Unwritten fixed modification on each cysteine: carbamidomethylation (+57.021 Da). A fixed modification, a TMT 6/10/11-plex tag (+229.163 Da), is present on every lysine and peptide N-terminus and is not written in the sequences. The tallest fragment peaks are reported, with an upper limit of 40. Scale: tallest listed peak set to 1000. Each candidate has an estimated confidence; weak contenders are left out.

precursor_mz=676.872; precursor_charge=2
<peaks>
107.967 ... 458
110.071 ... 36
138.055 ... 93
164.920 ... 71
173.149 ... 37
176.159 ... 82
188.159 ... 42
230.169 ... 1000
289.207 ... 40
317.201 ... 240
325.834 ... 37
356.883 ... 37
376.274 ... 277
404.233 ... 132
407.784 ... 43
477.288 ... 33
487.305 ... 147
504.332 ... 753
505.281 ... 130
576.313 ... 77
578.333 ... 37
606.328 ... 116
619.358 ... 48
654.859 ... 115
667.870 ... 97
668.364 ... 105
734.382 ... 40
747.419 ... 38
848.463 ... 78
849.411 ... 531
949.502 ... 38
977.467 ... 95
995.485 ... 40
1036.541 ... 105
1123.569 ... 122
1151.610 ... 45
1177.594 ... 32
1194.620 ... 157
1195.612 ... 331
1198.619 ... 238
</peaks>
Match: SSTTQDQK
Confidence: firm
Lower-ranked matches: -
Mods: only the fixed ones | Elemental formula: C50[13C]8H99N13[15N]2O21 | Matched intensity: 66% | From protein: Actin-binding protein WASF2 (Wasf2, Q8BH43) | Protein positions: 102-109 | Taxon: Mus musculus | Residues the ladder does not order: none
Interpreted peaks: [(230.169, "intact tag"), (504.332, "y2"), (849.411, "b6"), (376.274, "y1"), (317.201, "b1"), (487.305, "y2-17"), (404.233, "b2"), (505.281, "b3"), (606.328, "b4"), (1036.541, "y7"), (668.364, "parent-17^2+"), (667.870, "parent-18^2+"), (977.467, "b7"), (848.463, "y5"), (619.358, "y3"), (734.382, "b5"), (289.207, "a1"), (949.502, "y6"), (747.419, "y4"), (578.333, "a4"), (477.288, "a3")]

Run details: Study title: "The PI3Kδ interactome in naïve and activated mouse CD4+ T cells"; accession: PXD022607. This one is from Mus musculus. Sample details: material: CD4+ T cell blasts; extract: streptavidin affinity purification; mixed: p110δ-AviTag vs control pull-down, unstimulated vs TCR-stimulated. Enzymatic digestion was performed using trypsin. MS instrument: Q Exactive Plus | fragmentation: HCD.